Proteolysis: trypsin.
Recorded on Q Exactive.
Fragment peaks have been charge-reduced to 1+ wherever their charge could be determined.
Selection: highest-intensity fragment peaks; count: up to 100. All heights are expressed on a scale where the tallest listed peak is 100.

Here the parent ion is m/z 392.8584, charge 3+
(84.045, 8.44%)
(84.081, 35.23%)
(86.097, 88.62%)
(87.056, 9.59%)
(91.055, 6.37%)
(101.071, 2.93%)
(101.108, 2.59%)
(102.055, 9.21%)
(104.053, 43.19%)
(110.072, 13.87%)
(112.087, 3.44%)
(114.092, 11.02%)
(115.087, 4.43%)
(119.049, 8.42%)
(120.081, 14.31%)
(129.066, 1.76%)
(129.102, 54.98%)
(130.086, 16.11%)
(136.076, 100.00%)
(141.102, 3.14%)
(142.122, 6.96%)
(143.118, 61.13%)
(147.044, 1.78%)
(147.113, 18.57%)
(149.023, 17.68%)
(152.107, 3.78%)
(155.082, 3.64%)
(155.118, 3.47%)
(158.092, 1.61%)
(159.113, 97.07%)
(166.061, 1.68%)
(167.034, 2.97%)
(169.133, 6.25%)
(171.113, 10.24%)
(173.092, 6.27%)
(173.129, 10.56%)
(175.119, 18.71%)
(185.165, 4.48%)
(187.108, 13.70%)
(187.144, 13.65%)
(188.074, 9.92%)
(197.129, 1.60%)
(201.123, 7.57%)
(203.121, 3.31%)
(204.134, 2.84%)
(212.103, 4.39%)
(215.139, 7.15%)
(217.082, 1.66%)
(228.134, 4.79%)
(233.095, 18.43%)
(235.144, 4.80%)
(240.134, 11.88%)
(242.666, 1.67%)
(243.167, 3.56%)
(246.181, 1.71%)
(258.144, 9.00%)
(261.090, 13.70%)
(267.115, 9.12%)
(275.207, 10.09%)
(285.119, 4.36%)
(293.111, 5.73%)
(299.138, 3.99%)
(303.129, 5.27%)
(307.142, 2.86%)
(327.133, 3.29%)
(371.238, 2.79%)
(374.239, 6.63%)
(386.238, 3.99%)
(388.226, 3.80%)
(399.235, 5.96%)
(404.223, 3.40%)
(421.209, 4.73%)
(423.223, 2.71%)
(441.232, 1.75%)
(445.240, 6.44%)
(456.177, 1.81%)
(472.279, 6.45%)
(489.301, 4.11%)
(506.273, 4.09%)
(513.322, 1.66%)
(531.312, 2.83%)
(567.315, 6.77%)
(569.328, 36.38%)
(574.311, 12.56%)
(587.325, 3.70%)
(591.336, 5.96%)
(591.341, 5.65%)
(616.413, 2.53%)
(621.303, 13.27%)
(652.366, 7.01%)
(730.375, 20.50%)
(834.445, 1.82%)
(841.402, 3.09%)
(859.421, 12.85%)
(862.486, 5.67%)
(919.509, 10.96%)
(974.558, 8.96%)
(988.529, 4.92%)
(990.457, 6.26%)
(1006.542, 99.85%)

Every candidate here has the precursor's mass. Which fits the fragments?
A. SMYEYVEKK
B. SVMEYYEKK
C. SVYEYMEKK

Selected: B, SVMEYYEKK. Number of matched b and y ions: 2 for A, 7 for B and 4 for C.

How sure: firm
Marked peaks: 84.045: E-H2O immonium, 84.081: K-NH3 immonium, 101.108: K immonium, 102.055: E immonium, 104.053: M immonium, 129.102: y1-H2O, 130.086: y1-NH3, 136.076: Y immonium, 147.113: y1, 159.113: a2, 187.108: b2, 275.207: y2, 386.238: y3-H2O, 421.209: y6-H2O^2, 456.177: internal EYY, 567.315: y4, 730.375: y5, 841.402: y6-H2O, 859.421: y6, 990.457: y7